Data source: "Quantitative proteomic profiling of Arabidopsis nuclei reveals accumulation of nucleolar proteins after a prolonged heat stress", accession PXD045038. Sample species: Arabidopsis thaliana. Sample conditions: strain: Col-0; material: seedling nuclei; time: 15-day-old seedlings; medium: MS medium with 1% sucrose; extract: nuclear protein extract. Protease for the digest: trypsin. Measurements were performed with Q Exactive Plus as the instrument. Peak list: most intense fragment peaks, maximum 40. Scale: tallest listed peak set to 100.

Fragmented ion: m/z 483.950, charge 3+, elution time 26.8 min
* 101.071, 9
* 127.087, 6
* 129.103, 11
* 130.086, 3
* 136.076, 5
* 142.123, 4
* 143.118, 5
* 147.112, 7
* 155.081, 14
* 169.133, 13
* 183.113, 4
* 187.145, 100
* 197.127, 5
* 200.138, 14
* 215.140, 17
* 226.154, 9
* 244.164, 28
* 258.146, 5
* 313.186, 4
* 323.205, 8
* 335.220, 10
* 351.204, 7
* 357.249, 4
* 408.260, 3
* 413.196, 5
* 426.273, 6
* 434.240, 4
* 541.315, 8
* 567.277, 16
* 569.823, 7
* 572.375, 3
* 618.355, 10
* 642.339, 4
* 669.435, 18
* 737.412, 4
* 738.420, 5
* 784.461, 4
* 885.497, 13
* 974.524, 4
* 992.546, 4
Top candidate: TLPGPVTDPSKLPK (prob. 99%)
Modifications: none; Molecular formula: C66H112N16O20; Calculated monoisotopic mass: 1448.8239 Da; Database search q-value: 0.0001; Observed mass: 1448.828 Da; Order not fixed by the main ion series: T1-L2, P5-V6, S10-K11
Interpreted peaks:
* 101.071, 9 [unassigned]
* 127.087, 6 [int(PG-CO)]
* 129.103, 11 [y1-H2O]
* 130.086, 3 [y1-NH3]
* 136.076, 5 [unassigned]
* 142.123, 4 [unassigned]
* 143.118, 5 [unassigned]
* 147.112, 7 [y1]
* 155.081, 14 [int(PG)]
* 169.133, 13 [unassigned]
* 183.113, 4 [unassigned]
* 187.145, 100 [a2]
* 197.127, 5 [b2-H2O]
* 200.138, 14 [unassigned]
* 215.140, 17 [b2]
* 226.154, 9 [y2-H2O]
* 244.164, 28 [y2]
* 258.146, 5 [unassigned]
* 313.186, 4 [int(PSK)]
* 323.205, 8 [unassigned]
* 335.220, 10 [y6(2+)]
* 351.204, 7 [b4-H2O]
* 357.249, 4 [y3]
* 408.260, 3 [unassigned]
* 413.196, 5 [unassigned]
* 426.273, 6 [int(PSKL)]
* 434.240, 4 [unassigned]
* 541.315, 8 [y10(2+)]
* 567.277, 16 [int(PGPVTD)]
* 569.823, 7 [y11(2+)]
* 572.375, 3 [y5]
* 618.355, 10 [y12(2+)]
* 642.339, 4 [unassigned]
* 669.435, 18 [y6]
* 737.412, 4 [unassigned]
* 738.420, 5 [unassigned]
* 784.461, 4 [y7]
* 885.497, 13 [y8]
* 974.524, 4 [unassigned]
* 992.546, 4 [unassigned]